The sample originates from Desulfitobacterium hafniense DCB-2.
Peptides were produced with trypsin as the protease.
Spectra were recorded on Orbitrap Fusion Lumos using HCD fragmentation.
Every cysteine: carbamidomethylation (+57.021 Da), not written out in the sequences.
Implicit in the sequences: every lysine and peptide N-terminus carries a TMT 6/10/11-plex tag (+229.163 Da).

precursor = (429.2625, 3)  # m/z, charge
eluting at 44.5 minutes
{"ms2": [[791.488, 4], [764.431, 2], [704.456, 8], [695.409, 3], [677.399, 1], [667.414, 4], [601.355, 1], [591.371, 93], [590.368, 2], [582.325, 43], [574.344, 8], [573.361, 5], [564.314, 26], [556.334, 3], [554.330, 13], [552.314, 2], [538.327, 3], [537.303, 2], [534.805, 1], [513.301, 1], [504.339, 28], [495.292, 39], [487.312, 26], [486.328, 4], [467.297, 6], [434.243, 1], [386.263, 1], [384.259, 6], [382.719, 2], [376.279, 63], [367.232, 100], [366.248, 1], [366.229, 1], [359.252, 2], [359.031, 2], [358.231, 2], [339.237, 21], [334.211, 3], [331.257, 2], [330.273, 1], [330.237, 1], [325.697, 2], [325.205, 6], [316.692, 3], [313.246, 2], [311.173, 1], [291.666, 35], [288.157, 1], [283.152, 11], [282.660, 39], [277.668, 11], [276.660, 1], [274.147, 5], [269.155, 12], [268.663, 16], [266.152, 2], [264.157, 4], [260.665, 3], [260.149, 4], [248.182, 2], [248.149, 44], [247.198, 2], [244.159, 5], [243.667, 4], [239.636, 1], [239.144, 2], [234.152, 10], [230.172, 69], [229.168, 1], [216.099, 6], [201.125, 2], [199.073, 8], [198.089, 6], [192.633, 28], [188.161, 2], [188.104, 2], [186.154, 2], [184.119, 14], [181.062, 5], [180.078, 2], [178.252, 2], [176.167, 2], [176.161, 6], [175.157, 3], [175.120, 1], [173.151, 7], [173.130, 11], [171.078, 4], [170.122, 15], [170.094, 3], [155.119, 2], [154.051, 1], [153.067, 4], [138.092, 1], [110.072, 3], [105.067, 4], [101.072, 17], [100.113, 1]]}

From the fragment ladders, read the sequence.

The 3+ precursor at m/z 429.2625 corresponds to a neutral mass of 1284.766 Da.

y series read C-terminus first; origin at water plus a proton (19.018):
y1 376.279: +357.261 = K(+229.16)
y2 504.339: +128.060 = Q
y3 591.371: +87.032 = S
y4 704.456: +113.085 = L/I
y5 791.488: +87.032 = S
Remainder from the last y ion to MH+: 494.28 = a gap that could be H + Q, after taking off the terminal +229.16

b ladder, starting at 1.007 for a proton, read from the N-terminus:
b1 367.232: +366.225 = H with the terminal +229.16
b2 495.292: +128.060 = Q
b3 582.325: +87.033 = S
b4 695.409: +113.084 = L/I
MH+ less water exceeds the last b ion by 572.35, corresponding to a gap, left open

Assigned peptide HQSISQK, theoretical mass 1284.756 Da. Telling L from I takes more than these masses.

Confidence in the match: 0.99
Peak assignments:
b1+ 367.232
y3+ 591.371
tag ion 230.172
y1+ 376.279
b2++ 248.149
b3+ 582.325
b3-H2O++ 282.660
b2+ 495.292
b3++ 291.666
y2+ 504.339
b3-H2O+ 564.314
y2-NH3+ 487.312
a1+ 339.237
imm Q 101.072
b1++ 184.119
a3+ 554.330
b3-NH3++ 283.152
SI-CO internal 173.130
y3-NH3+ 574.344
y4+ 704.456
QS-H2O internal 198.089
QS internal 216.099
a2+ 467.297
y3-H2O+ 573.361
y2-NH3++ 244.159
y2-H2O+ 486.328
a4+ 667.414
y5+ 791.488
b4+ 695.409
imm H 110.072
b5-H2O+ 764.431
SI internal 201.125
QS-CO internal 188.104
b2-H2O++ 239.144
b5-H2O++ 382.719
y1-NH3+ 359.252
b4-H2O+ 677.399
b2-NH3++ 239.636
SIS internal 288.157